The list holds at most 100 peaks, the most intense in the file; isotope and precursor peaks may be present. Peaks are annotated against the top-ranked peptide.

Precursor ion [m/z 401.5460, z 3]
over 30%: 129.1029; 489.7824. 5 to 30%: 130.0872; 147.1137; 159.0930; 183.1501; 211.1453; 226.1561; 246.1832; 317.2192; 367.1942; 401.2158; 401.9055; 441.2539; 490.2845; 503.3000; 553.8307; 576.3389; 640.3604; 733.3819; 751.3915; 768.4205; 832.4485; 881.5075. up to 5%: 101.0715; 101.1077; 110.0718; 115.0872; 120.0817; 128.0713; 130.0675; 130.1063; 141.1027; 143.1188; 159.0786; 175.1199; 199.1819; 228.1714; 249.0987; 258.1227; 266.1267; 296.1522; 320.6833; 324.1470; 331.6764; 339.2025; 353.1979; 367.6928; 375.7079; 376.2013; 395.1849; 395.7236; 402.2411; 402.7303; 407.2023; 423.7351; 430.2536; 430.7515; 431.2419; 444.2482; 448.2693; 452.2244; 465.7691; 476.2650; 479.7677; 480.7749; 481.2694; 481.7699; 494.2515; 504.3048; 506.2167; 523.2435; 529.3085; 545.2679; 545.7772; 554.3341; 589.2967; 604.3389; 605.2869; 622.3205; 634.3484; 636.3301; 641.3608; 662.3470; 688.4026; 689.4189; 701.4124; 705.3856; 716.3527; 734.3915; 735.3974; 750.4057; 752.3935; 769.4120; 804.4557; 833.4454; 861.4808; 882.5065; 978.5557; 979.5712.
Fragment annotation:
101.1077: immonium K
159.0930: immonium W
175.1199: y(1)
353.1979: b(3)-H2O
452.2244: y(8)(2+)
545.2679: y(9)(2+)
589.2967: y(5)
Proposed peptides: {"IWADKEDVAR": "90%"}
Modified residues: none; Molecular formula: C53H83N15O17; Error: +5.8 ppm; Bonds covered: 4 of 9; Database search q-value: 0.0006; Protein match: histidine kinase (DEACI_0612, A0A8S0Y2F1); Location: 343-352; Species: Acididesulfobacillus acetoxydans; Stretches of unproven order: A3-K5, E6-A9

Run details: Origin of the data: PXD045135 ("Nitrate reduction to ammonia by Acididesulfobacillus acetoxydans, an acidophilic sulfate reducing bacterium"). The sample derives from Acididesulfobacillus acetoxydans. Recorded for this sample: strain: DSM 29876; material: cells; medium: anoxic basal medium with glycerol and yeast extract; time: mid-exponential phase; treatment: nitrate as electron acceptor (20 mM nitrate). The peptides result from digestion with trypsin. Fragmentation was carried out by HCD, with Orbitrap Exploris 480 as the instrument.